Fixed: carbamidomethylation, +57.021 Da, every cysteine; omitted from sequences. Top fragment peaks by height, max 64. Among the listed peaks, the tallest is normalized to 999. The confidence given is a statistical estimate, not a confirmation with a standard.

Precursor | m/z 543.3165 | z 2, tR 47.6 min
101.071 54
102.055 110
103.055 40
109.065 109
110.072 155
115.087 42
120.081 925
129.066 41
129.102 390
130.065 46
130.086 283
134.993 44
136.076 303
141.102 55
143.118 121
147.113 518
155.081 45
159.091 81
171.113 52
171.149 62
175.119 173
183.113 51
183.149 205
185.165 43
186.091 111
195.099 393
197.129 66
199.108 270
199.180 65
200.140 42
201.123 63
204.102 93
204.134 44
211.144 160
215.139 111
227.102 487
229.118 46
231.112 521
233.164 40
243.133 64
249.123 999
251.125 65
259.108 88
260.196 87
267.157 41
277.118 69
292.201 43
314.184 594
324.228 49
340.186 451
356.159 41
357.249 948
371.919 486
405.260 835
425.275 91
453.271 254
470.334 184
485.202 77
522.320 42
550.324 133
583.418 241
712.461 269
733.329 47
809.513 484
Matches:
  EFPELLPIK - 99%
Mods: none | Neutral mass: 1084.618 Da | Order taken from the database: E1-F2
Peak assignments: {"249.123": "a2", "357.249": "y3", "120.081": "imm F", "405.260": "y7^2", "147.113": "y1", "227.102": "internal PE", "809.513": "y7", "340.186": "internal PEL", "129.102": "y1-18", "130.086": "y1-17", "199.108": "internal PE-28", "712.461": "y6", "453.271": "internal PELL", "583.418": "y5", "183.149": "internal LP-28", "470.334": "y4", "211.144": "internal LP", "550.324": "internal PELLP", "215.139": "internal EL-28", "102.055": "a1", "259.108": "b2-18", "260.196": "y2", "485.202": "b4-18", "277.118": "b2", "243.133": "internal EL", "324.228": "internal LLP", "356.159": "b3-18"}

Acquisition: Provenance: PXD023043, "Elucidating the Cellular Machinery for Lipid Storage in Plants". This one is from Nicotiana benthamiana. Experimental condition: material: leaf GFP affinity capture eluate; extract: GFP-Trap pull-down, in-gel trypsin digest. Protease for the digest: trypsin. The peptides were measured on Q Exactive.